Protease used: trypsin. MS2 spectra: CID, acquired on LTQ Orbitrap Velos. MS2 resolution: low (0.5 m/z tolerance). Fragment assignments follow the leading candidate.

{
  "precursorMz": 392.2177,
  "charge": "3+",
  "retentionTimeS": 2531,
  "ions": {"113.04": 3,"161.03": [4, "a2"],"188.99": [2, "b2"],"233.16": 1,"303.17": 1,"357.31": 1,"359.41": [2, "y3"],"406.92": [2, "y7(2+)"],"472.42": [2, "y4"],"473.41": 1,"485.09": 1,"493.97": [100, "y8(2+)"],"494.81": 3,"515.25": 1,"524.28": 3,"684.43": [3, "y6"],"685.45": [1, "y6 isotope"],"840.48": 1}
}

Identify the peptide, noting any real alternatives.
GMC(pam)KPDLLVK, probability 90%

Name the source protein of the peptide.
GTD-binding domain-containing protein (At2g24140, A0A1P8AZT2), residues 214 to 223.

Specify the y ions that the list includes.
y3, y4, y6, y7 and y8.

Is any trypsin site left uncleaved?
No missed cleavages.